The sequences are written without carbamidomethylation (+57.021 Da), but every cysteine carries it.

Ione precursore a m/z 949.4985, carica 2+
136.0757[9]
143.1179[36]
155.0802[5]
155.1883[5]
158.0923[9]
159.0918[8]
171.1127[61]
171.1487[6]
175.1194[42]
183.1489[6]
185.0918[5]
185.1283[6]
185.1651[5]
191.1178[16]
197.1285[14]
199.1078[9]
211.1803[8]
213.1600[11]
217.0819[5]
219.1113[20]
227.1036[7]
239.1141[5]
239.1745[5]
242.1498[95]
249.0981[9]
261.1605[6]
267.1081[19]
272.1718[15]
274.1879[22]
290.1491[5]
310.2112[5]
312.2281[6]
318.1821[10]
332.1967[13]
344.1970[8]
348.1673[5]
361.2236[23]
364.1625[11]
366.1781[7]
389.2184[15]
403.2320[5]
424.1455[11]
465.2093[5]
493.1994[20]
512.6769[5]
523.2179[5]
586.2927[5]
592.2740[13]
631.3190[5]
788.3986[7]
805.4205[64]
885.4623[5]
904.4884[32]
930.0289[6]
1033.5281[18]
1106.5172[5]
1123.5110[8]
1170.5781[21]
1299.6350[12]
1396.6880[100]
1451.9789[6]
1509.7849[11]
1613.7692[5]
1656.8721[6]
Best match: AVAFLPEHEVPSFAEVR 0.99
PTMs: none
Chemical formula: C88H132N22O25
Calculated monoisotopic mass: 1896.9734 Da
Precursor mass error: +4.8 ppm
Share of listed intensity explained: 75%
Cleavages seen: 11 of 16
Peak annotations:
136.0757[9] [unassigned]
143.1179[36] [a2]
155.0802[5] [unassigned]
155.1883[5] [unassigned]
158.0923[9] [y1-NH3]
159.0918[8] [unassigned]
171.1127[61] [b2]
171.1487[6] [unassigned]
175.1194[42] [y1]
183.1489[6] [unassigned]
185.0918[5] [PS internal]
185.1283[6] [unassigned]
185.1651[5] [unassigned]
191.1178[16] [AF-CO internal]
197.1285[14] [VP internal]
199.1078[9] [PE-CO internal]
211.1803[8] [unassigned]
213.1600[11] [unassigned]
217.0819[5] [unassigned]
219.1113[20] [AF internal]
227.1036[7] [PE internal]
239.1141[5] [EH-CO internal]
239.1745[5] [unassigned]
242.1498[95] [b3]
249.0981[9] [EH-H2O internal]
261.1605[6] [FL internal]
267.1081[19] [EH internal]
272.1718[15] [unassigned]
274.1879[22] [y2]
290.1491[5] [unassigned]
310.2112[5] [unassigned]
312.2281[6] [unassigned]
318.1821[10] [VAF internal]
332.1967[13] [AFL internal]
344.1970[8] [unassigned]
348.1673[5] [HEV-H2O internal]
361.2236[23] [a4]
364.1625[11] [PEH internal]
366.1781[7] [HEV internal]
389.2184[15] [b4]
403.2320[5] [y3]
424.1455[11] [unassigned]
465.2093[5] [unassigned]
493.1994[20] [unassigned]
512.6769[5] [unassigned]
523.2179[5] [unassigned]
586.2927[5] [unassigned]
592.2740[13] [PEHEV internal]
631.3190[5] [unassigned]
788.3986[7] [y7-NH3]
805.4205[64] [y7]
885.4623[5] [unassigned]
904.4884[32] [y8]
930.0289[6] [unassigned]
1033.5281[18] [y9]
1106.5172[5] [unassigned]
1123.5110[8] [unassigned]
1170.5781[21] [unassigned]
1299.6350[12] [y11]
1396.6880[100] [y12]
1451.9789[6] [unassigned]
1509.7849[11] [unassigned]
1613.7692[5] [unassigned]
1656.8721[6] [unassigned]

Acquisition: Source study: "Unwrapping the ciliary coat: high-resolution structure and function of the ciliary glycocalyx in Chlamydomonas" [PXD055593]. The material is from Chlamydomonas reinhardtii. Conditions of this sample: strain: M32; genotype: wild type; material: isolated cilia. Proteins were proteolysed with trypsin. The measurements used Q Exactive HF as the mass spectrometer and HCD for fragmentation.